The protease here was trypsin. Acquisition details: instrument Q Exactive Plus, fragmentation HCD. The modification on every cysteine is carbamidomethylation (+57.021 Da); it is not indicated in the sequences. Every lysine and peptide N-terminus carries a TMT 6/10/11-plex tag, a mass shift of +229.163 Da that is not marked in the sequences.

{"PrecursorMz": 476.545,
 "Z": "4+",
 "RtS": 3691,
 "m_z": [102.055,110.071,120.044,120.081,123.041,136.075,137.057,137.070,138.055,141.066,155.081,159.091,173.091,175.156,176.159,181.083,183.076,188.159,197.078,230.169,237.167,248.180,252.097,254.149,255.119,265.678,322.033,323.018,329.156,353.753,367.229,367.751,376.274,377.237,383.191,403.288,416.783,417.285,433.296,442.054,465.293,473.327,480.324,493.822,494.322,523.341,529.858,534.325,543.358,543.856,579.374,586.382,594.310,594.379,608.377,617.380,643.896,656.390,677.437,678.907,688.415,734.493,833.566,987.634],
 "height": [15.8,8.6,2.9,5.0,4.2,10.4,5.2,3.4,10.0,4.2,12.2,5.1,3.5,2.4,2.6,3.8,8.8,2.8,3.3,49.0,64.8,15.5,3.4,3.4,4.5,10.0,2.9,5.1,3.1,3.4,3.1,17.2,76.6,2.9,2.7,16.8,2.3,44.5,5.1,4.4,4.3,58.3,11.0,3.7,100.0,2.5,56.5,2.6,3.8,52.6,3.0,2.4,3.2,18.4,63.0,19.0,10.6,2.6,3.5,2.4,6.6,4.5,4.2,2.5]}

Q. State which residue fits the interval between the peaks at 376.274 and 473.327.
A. The residue mass of proline (P) is 97.053, which matches the gap of 97.053.

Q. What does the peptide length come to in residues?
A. A total of 12 residues.

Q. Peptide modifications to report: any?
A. No, nothing to report.

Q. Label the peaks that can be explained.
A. 376.274: y1 +K, 473.327: y2 +P, 237.167: y2++, 265.678: y3++ +G, 617.380: y4 +S, 688.415: y5 +A, 377.237: b1 +F, 734.493: b2 +K, 367.751: b2++, 833.566: b3 +V, 417.285: b3++, 987.634: b5 +PG, 494.322: b5++, 543.856: b6++ +V, 608.377: b7++ +E, 643.896: b8++ +A, 155.081: PG internal, 254.149: VPG internal, 383.191: PGVE internal, 102.055: imm E, 120.081: imm F, 230.169: cleaved tag

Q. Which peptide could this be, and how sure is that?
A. FKVPGVEASGPK (very high, 99%)

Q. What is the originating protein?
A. AHNAK nucleoprotein (Ahnak, E9Q616), residues 4923 to 4934.

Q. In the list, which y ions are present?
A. y1, y2, y3, y4 and y5.

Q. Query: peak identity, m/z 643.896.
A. The peak at m/z 643.896 is b8++: the first 8 residues (FKVPGVEA), charge 2+.

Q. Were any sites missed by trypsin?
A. Missed after K2; count 1.